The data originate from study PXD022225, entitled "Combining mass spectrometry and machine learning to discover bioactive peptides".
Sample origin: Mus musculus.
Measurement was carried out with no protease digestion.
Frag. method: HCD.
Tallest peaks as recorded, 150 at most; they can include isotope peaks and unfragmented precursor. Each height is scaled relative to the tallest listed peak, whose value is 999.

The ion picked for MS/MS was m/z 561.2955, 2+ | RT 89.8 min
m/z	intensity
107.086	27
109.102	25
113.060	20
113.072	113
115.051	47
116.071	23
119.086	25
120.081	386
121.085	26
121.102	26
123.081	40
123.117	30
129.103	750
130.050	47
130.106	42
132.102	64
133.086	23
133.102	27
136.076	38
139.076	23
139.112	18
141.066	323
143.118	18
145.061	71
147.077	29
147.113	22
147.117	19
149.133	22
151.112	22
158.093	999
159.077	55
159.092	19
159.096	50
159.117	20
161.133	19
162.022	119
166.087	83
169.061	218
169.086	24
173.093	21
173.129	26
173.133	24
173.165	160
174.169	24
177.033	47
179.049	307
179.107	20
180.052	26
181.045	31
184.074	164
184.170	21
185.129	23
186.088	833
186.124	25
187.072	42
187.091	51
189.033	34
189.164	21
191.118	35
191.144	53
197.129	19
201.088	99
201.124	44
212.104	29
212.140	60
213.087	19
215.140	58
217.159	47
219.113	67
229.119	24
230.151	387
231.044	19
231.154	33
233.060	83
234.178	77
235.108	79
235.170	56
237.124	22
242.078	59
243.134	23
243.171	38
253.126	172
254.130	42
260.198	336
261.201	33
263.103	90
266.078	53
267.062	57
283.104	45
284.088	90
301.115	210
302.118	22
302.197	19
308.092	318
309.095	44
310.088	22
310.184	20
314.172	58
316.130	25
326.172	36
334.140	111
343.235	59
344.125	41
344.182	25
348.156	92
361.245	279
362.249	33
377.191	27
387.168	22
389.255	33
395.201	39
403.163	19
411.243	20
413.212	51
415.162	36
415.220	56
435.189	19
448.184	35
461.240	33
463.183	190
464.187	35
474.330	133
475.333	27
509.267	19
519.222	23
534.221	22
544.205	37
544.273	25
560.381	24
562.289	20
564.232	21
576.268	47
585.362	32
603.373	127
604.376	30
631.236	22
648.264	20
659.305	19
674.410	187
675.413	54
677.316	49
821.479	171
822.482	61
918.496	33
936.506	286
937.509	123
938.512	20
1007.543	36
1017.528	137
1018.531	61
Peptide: NADFAEITKL (near certain)
Modifications: none
Calculated monoisotopic mass: 1120.5764 Da
Precursor error: +0.0 ppm
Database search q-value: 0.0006
Protein match: Albumin (Alb, P07724)
Residues: 249-258
Protein's organism: Mus musculus
Precursor neutral mass: 1120.576 Da
Labelled peaks:
120.081 immonium F
121.085 immonium F iso1
132.102 y1
158.093 a2
159.077 int. AD-CO
159.096 a2 iso1
169.061 b2-NH3
173.093 int. AE-CO
186.088 b2
187.072 int. AD
187.091 b2 iso1
191.118 int. FA-CO
197.129 int. IT-H2O
201.088 int. AE
212.140 int. TK-H2O
215.140 int. IT
219.113 int. FA
230.151 int. TK
231.154 int. TK iso1
235.108 int. DF-CO
243.134 int. EI
243.171 y2-NH3
260.198 y2
261.201 y2 iso1
263.103 int. DF
283.104 b3-H2O
284.088 b3-NH3
301.115 b3
302.118 b3 iso1
314.172 int. AEI
326.172 int. EIT-H2O
334.140 int. ADF
343.235 y3-H2O
344.182 int. EIT
348.156 int. FAE
361.245 y3
362.249 y3 iso1
411.243 y7++
415.220 int. AEIT
448.184 b4
461.240 int. FAEI
463.183 int. DFAE
464.187 int. DFAE iso1
474.330 y4
475.333 y4 iso1
519.222 b5
585.362 y5-H2O
603.373 y5
604.376 y5 iso1
631.236 b6-NH3
648.264 b6
674.410 y6
675.413 y6 iso1
821.479 y7
822.482 y7 iso1
918.496 y8-H2O
936.506 y8
937.509 y8 iso1
938.512 y8 iso2
1007.543 y9